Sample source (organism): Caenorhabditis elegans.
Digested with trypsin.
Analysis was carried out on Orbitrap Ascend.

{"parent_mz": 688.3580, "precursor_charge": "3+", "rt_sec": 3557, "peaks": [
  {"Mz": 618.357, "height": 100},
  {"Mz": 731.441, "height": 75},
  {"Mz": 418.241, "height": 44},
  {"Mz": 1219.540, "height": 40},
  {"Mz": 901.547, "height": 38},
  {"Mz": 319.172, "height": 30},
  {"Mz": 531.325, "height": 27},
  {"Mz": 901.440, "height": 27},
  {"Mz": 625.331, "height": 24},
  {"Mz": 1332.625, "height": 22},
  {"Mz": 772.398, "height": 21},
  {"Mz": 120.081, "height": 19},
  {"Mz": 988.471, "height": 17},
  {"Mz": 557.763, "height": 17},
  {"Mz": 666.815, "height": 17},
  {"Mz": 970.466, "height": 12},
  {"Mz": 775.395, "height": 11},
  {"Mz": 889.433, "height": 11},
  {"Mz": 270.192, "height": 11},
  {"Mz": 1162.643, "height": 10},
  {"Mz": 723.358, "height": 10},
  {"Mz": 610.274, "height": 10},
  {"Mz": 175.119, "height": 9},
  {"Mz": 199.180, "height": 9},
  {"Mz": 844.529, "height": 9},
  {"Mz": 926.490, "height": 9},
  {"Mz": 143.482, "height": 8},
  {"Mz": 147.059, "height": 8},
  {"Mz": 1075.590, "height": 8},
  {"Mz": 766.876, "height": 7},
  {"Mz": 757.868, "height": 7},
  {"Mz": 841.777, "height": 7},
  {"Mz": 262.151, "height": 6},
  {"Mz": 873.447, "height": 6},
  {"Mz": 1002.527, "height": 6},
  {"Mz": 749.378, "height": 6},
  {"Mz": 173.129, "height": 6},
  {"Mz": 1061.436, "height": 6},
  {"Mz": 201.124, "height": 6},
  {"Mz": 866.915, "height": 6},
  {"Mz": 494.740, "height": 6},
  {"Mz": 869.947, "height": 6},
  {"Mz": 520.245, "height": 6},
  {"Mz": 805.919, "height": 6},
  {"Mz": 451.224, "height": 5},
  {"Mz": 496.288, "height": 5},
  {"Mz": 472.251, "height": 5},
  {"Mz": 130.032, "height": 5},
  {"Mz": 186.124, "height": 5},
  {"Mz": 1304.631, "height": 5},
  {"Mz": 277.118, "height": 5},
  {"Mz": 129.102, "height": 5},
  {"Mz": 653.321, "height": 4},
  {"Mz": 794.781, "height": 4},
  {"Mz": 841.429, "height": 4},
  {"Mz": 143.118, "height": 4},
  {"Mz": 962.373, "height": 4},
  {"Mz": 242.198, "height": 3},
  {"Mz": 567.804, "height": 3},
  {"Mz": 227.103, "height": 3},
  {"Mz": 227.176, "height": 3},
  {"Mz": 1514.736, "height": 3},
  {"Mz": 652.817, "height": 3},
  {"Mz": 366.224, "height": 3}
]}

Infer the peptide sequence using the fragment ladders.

At charge 3+, a precursor m/z of 688.3580 gives a neutral mass of 2062.052 Da.

From a start of water plus a proton (19.018), the y ions read from the C-terminal end:
y1 175.119: +156.101 = R
y2 262.151: +87.032 = S
y3 319.172: +57.021 = G
y4 418.241: +99.069 = V
y5 531.325: +113.084 = L/I
y6 618.357: +87.032 = S
y7 731.441: +113.084 = L/I
y8 844.529: +113.088 = L/I
y9 901.547: +57.018 = G
y? 1075.590: +174.043 = a gap (residues unknown)
Final y -> MH+: 987.47 = a gap (residues unknown)

The b series is read from the N-terminus and starts from a proton (1.007):
b2 270.192: +269.185 = a gap consistent with L/I + R
b4 496.288: +226.096 = a gap consistent with E + P
b5 625.331: +129.043 = E
b6 772.398: +147.067 = F
b7 901.440: +129.042 = E
b8 988.471: +87.031 = S
b10 1219.540: +231.069 = a gap consistent with A + C(+57.02)
b11 1332.625: +113.085 = L/I

What the steps support is [gap 269.185][gap 226.096]EFES[gap 174.043]GLLSLVGSR; they leave the rest open. Any L could be I.

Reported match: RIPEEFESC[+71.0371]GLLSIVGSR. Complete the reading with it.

269.185: RI, 269.185 by calculation
226.096: PE, 226.095 by calculation
174.043: C[+71.0371], 174.046 by calculation
Calculated mass 2062.052 Da; observed 2062.052 Da.

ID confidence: 90%
Annotated peaks:
618.357 → y6
731.441 → y7
418.241 → y4
1219.540 → b10
901.547 → y9
319.172 → y3
531.325 → y5
901.440 → b7
625.331 → b5
1332.625 → b11
772.398 → b6
120.081 → imm(F)
988.471 → b8
666.815 → b11^2
970.466 → b8-H2O
270.192 → b2
723.358 → b12^2
610.274 → b10^2
175.119 → y1
199.180 → internal LL-CO
844.529 → y8
1075.590 → y10
766.876 → b13^2
757.868 → b13-H2O^2
262.151 → y2
873.447 → a7
173.129 → internal LS-CO
201.124 → internal LS
494.740 → b8^2
451.224 → b7^2
496.288 → b4
1304.631 → a11
277.118 → internal EF
242.198 → a2
227.103 → internal PE
227.176 → internal LL
1514.736 → b13-H2O
366.224 → y7^2